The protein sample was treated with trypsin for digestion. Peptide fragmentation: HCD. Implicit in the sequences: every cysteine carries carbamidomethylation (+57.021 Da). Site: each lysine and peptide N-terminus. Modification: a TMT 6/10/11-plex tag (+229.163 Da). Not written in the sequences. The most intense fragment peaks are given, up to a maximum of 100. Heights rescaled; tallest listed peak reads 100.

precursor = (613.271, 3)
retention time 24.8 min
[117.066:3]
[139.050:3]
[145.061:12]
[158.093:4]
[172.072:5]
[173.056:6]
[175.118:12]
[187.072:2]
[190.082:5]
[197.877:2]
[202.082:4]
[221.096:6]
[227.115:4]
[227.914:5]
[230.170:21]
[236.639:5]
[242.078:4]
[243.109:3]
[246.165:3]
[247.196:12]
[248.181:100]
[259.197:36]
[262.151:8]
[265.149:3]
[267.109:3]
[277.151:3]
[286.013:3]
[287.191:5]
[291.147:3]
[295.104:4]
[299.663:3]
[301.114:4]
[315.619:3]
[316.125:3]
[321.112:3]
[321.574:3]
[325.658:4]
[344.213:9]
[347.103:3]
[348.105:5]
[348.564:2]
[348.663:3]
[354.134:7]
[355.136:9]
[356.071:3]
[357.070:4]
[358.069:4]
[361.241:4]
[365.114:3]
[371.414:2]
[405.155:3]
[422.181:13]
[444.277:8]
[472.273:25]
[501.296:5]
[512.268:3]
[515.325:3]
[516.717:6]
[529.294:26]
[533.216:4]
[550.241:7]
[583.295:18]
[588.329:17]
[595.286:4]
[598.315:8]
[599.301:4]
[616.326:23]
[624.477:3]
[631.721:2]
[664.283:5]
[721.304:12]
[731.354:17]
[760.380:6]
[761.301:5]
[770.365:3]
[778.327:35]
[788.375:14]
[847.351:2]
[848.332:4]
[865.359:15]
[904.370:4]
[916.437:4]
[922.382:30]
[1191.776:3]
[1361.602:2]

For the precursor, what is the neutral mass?
1836.791 Da, obtained as 3 × (m/z − 1.00728).

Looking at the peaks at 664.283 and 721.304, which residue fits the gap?
The spacing of 57.021 matches glycine (G), whose residue mass is 57.021.

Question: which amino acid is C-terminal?
Arginine, written R.

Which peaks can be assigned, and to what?
175.12 is y1 +R | 262.15 is y2 +S | 422.18 is y3 +C | 550.24 is y4 +Q | 664.28 is y5 +N | 721.30 is y6 +G | 778.33 is y7 +G | 865.36 is y8 +S | 922.38 is y9 +G | 287.19 is b1 +G | 344.21 is b2 +G | 472.27 is b3 +Q | 529.29 is b4 +G | 616.33 is b5 +S | 731.35 is b6 +N(+0.98) | 788.38 is b7 +G | 916.44 is b8 +Q | 158.09 is y1-17 | 405.16 is y3-17 | 533.22 is y4-17 | 267.11 is y4-17^2+ | 761.30 is y7-17 | 847.35 is y8-18 | 848.33 is y8-17 | 904.37 is y9-18 | 516.72 is y10-18^2+ | 512.27 is b4-17 | 598.32 is b5-18 | 599.30 is b5-17 | 770.37 is b7-18 | 259.20 is a1 | 444.28 is a3 | 501.30 is a4 | 588.33 is a5 | 760.38 is a7 | 117.07 is int. GS-28 | 145.06 is int. GS | 172.07 is int. GN | 173.06 is int. N(+0.98)G | 202.08 is int. GSG | 243.11 is int. NQ | 301.11 is int. N(+0.98)GQ | 316.13 is int. SGGN | 230.17 is tag ion

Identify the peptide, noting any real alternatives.
GGQGSN(+0.98)GQGSGGNQCSR, probability 0.99

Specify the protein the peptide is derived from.
Insulin receptor substrate 4 (IRS4, O14654), residues 531 to 547.

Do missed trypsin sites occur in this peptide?
None were missed.

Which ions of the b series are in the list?
b1, b2, b3, b4, b5, b6, b7 and b8.

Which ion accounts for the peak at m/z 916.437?
It is b8 at m/z 916.437: the first 8 residues (GGQGSNGQ), charge 1+.